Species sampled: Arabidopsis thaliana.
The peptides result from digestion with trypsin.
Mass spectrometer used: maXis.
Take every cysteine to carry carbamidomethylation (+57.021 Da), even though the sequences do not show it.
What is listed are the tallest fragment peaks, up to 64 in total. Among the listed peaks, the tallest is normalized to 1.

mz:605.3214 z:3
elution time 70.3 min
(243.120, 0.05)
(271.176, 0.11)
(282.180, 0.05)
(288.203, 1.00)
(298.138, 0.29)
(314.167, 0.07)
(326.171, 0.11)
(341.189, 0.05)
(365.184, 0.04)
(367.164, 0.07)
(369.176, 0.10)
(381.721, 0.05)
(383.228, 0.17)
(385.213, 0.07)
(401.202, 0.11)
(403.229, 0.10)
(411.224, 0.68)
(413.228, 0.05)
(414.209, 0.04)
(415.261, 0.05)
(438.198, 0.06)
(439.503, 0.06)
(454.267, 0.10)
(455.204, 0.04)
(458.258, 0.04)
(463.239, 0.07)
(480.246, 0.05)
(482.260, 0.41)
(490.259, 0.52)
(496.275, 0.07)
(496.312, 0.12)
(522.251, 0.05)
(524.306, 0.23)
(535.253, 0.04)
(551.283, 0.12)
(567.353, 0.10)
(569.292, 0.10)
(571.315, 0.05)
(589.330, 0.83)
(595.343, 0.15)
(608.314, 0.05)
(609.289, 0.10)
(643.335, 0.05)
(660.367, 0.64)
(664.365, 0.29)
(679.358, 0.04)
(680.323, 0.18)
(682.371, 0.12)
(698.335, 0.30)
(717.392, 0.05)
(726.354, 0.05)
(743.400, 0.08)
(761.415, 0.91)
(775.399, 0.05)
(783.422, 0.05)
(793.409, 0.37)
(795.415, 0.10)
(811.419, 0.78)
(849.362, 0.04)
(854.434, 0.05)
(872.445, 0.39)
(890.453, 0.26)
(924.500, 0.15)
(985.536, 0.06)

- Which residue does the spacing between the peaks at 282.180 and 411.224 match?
  Subtraction gives 129.044, which matches the residue mass of glutamate (E) (129.043).

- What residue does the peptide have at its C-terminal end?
  Arginine, symbol R.

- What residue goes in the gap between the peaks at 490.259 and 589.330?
  The separation is 99.071, consistent with valine (V) at residue mass 99.068.

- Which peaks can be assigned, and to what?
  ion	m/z
y2	288.20
y3	403.23
y4	490.26
y5	589.33
y6	660.37
y7	761.42
y8	890.45
b3	282.18
b4	411.22
b5	524.31
b6	595.34
b7	682.37
b8	811.42
b9	924.50
y2-NH3	271.18
y5-H2O	571.32
y6-NH3	643.34
y7-H2O	743.40
y8-H2O	872.45
y9-H2O	985.54
b7-H2O	664.37
b8-H2O	793.41
a4	383.23
a5	496.31
a8	783.42
internal-PAE	298.14
internal-EIAS	401.20
internal-PAEIA	482.26
internal-PAEIAS	569.29

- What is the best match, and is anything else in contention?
  - IPAEIASEIETAVSDLR	0.99